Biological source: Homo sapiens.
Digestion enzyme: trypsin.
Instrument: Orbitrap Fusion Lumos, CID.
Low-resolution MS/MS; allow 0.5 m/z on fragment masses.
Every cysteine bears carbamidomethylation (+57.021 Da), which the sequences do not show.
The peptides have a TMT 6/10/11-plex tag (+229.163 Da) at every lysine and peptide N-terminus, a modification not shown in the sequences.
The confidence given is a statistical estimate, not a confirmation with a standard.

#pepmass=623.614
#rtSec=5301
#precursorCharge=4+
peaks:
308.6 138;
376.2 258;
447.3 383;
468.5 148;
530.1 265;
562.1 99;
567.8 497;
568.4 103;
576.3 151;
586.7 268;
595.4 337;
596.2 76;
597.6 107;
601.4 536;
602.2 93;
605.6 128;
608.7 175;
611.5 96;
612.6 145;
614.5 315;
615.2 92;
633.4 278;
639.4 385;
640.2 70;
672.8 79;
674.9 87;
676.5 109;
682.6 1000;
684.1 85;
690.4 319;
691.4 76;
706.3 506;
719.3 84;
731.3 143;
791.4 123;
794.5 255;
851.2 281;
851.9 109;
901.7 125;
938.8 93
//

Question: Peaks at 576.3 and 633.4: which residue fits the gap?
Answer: The peaks are 57.1 apart, matching glycine (G) with residue mass 57.0.

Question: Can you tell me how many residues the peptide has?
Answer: It has 17 residues.

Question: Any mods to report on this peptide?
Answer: No reportable modification.

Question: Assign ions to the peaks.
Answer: 376.2 is y1, 447.3 is y2, 576.3 is y3, 633.4 is y4, 690.4 is y5, 791.4 is y6, 938.8 is y14²⁺, 308.6 is b3²⁺, 794.5 is b10²⁺, 530.1 is b10³⁺, 851.2 is b11²⁺, 567.8 is b11³⁺, 901.7 is b12²⁺, 601.4 is b12³⁺, 639.4 is b14³⁺, 682.6 is b15³⁺, 706.3 is b16³⁺, 691.4 is y5 iso1

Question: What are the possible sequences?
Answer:
#1 RDDSTKLELALTGGEAK (confidence 99%)

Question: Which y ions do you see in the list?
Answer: y1, y2, y3, y4, y5, y6 and y14.

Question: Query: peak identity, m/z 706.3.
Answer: m/z 706.3 is labelled b16³⁺, which refers to the first 16 residues (RDDSTKLELALTGGEA), charge 3+.

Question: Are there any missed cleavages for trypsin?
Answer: 2: after R1 and K6.